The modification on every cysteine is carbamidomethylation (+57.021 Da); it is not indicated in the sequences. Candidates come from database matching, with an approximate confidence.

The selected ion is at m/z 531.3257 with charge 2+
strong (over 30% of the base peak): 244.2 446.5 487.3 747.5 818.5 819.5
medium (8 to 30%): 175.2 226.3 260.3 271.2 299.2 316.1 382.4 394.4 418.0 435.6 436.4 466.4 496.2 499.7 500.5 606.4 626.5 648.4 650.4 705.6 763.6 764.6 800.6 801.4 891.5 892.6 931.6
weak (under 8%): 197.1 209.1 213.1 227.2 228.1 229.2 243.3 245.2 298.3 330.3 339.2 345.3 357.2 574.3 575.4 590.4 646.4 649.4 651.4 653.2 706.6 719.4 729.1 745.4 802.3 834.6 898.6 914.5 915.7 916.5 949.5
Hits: {"AVGAHGIVIPK": "99%"}
PTMs: none
Monoisotopic mass: 1060.6393 Da
Precursor error: -2.3 ppm
Cleavages seen: 8 of 10
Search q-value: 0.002
Protein's organism: Bacillus subtilis
Observed mass: 1060.637 Da
Cleavage: one end was not made by the enzyme
Order taken from the database: G6-I7, P10-K11
Ion assignments: 818.5 b9, 446.5 y9^2, 244.2 y2, 819.5 b9 13C, 626.5 y6, 763.6 y7, 496.2 y10^2, 418.0 y8^2, 382.4 y7^2, 705.6 b8, 800.6 b9-18, 891.5 y9, 436.4 b5, 226.3 y2-18, 299.2 b4, 606.4 b7, 271.2 a4, 764.6 y7 13C, 892.6 y9 13C, 228.1 b3, 339.2 y3-18, 357.2 y3, 834.6 y8, 706.6 b8 13C

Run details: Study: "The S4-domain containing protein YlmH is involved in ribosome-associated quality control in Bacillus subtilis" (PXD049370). Derived from Bacillus subtilis subsp. subtilis str. 168. Sample details: strain: 168; material: cells; medium: LB; extract: anti-FLAG affinity pull-down, in-gel tryptic digest. Peptides were produced with trypsin as the protease. Instrument for these spectra: Q Exactive Plus. Fragment masses are of low resolution, good to about 0.5 m/z.